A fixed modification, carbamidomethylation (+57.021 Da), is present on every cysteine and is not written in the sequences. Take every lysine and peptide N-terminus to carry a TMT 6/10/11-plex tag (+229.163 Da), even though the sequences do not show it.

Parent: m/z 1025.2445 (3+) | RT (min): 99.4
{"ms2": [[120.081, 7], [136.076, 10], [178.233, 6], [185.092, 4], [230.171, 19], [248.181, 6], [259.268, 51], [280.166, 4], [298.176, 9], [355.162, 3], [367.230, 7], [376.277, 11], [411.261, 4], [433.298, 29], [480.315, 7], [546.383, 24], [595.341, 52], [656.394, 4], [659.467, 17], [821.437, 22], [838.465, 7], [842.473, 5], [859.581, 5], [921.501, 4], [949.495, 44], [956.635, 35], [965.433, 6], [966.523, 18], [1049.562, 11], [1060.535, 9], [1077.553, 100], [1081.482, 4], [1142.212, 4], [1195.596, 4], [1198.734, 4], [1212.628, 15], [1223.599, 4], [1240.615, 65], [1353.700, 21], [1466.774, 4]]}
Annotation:
- b7, 1077.553
- b8, 1240.615
- b3, 595.341
- b6, 949.495
- y7, 956.635
- y2, 433.298
- y3, 546.383
- b5, 821.437
- b9, 1353.700
- intact tag, 230.171
- y4, 659.467
- a8, 1212.628
- a7, 1049.562
- y1, 376.277
- immonium Y, 136.076
- b7-17, 1060.535
- b3^2, 298.176
- b1, 367.230
- b2, 480.315
- immonium F, 120.081
- y6, 859.581
- internal PSII, 411.261
- b8-17, 1223.599
- y9, 1198.734
- b10, 1466.774
- a6, 921.501
- internal PS, 185.092
- internal PEQ, 355.162
Proposed peptide: HLDPEQQYLLFYVNQPSIIIGK (firm)
Elemental formula: C139[13C]8H227N31[15N]2O38 | Calculated monoisotopic mass: 3072.7054 Da | Matched intensity: 82% | Backbone bonds with an ion: 16 of 21 | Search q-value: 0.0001 | Protein: Lipoate-protein ligase LplJ (lplJ, O07608) | Position in protein: 25-46 | Order taken from the database: P4-E5, F11-V13, N14-Q15, S17-I18

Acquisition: Material from Bacillus subtilis PY79 was analysed. Conditions of this sample: strain: PY79; material: mature spores; extract: high pH reversed-phase peptide fraction; fraction: 6. The sample was digested using trypsin. Mass spectrometer: Orbitrap Fusion.